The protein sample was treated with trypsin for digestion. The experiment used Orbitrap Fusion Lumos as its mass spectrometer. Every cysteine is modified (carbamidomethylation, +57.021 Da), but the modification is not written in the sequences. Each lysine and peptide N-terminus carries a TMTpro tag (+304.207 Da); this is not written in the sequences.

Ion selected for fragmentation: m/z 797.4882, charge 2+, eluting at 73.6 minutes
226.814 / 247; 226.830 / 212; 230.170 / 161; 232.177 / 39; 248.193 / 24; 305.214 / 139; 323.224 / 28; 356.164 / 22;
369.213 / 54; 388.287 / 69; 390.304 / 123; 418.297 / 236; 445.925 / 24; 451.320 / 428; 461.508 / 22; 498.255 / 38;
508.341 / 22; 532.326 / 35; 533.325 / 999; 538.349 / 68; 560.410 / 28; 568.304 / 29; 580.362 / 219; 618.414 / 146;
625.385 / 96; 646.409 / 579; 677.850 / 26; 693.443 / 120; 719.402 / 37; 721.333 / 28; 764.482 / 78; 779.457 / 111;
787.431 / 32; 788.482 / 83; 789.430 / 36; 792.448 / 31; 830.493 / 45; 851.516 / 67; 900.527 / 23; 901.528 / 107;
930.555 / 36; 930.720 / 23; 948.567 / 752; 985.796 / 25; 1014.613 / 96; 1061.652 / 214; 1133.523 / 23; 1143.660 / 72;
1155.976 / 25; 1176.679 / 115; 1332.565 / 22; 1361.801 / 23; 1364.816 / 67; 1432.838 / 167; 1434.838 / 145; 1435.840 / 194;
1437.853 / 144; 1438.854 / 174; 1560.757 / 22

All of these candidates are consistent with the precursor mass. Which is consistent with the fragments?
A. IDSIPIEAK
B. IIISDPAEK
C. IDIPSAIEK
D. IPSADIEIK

Chosen: C (IDIPSAIEK).

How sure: very high, 99%
What each peak is:
ion	m/z
cleaved tag	305.21
IPSA internal	369.21
a1	390.30
b1	418.30
y1	451.32
PSAIE internal	498.26
b2	533.33
y2	580.36
a3	618.41
b3	646.41
y3	693.44
y4	764.48
parent-H2O++	788.48
b5	830.49
y5	851.52
b6	901.53
y6-H2O	930.56
y6	948.57
b7	1014.61
y7	1061.65
b8	1143.66
y8	1176.68